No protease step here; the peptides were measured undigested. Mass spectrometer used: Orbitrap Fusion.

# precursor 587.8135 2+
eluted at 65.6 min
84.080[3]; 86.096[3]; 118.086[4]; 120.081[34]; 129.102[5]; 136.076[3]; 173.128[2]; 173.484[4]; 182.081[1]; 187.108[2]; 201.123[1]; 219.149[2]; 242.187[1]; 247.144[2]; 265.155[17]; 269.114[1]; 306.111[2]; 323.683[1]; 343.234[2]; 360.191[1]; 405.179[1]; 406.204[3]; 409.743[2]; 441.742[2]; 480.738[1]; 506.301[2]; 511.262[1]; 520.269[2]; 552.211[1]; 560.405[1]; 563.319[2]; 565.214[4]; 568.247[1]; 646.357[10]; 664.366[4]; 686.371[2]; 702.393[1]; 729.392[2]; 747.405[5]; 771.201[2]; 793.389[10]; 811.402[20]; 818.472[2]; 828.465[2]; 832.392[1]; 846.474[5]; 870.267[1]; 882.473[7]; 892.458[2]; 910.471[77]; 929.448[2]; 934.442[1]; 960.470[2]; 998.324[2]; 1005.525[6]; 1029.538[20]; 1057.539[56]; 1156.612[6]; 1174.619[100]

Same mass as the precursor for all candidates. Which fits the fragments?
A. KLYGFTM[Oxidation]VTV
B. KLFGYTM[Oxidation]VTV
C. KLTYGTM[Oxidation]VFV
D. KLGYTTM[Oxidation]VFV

(C)
How many b and y ions does each candidate match? 3 for A, 3 for B, 13 for C and 10 for D.

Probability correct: 99%
Annotation: immonium K-NH3 at 84.080, immonium L/I at 86.096, y1 at 118.086, immonium F at 120.081, immonium Y at 136.076, b2 at 242.187, y2-H2O at 247.144, y2 at 265.155, internal GTM[Oxidation] at 306.111, b6-H2O++ at 323.683, b3 at 343.234, internal GTM[Oxidation]V at 405.179, b7++ at 406.204, b4 at 506.301, y4 at 511.262, b9-H2O++ at 520.269, b5 at 563.319, b6-H2O at 646.357, b6 at 664.366, b7-CH4SO at 747.405, b7-H2O at 793.389, b7 at 811.402, y7 at 832.392, b8-CH4SO at 846.474, a8 at 882.473, b8-H2O at 892.458, b8 at 910.471, a9 at 1029.538, b9 at 1057.539, p at 1174.619